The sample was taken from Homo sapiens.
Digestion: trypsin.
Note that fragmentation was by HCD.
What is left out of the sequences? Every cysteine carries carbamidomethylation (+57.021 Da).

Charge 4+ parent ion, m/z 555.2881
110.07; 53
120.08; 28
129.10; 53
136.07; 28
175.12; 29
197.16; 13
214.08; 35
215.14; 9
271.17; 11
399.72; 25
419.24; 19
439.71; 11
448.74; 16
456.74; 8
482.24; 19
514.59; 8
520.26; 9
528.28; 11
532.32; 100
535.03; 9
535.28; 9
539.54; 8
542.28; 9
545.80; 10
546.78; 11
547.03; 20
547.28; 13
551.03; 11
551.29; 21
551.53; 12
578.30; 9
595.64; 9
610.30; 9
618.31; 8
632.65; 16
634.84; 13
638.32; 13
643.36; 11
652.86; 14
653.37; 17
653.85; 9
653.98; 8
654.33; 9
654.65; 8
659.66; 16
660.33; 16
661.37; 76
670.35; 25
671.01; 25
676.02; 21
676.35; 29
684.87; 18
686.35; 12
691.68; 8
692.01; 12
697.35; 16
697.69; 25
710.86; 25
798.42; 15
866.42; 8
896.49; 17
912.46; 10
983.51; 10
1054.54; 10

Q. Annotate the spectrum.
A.
- 175.12: y1 +R
- 419.24: y3 +ML
- 532.32: y4 +L
- 661.37: y5 +E
- 798.42: y6 +H
- 399.72: y6^2+
- 912.46: y7 +N
- 456.74: y7^2+
- 983.51: y8 +A
- 1054.54: y9 +A
- 634.84: y11^2+ +TL
- 659.66: y16^3+
- 697.35: y17^3+ +L
- 618.31: b10^2+
- 653.85: b11^2+ +A
- 710.86: b12^2+ +N
- 271.17: y2-17
- 643.36: y5-18
- 551.03: precursor-17^4+
- 215.14: internal TL
- 528.28: internal LEER
- 110.07: imm(H)
- 120.08: imm(F)
- 551.29: precursor-17^4+ isotope
- 551.53: precursor-17^4+ 2nd isotope
- 697.69: y17^3+ isotope

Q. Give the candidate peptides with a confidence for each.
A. KLEERFM[Oxidation]TLAANHELMLR
Estimated confidence: firm, 99%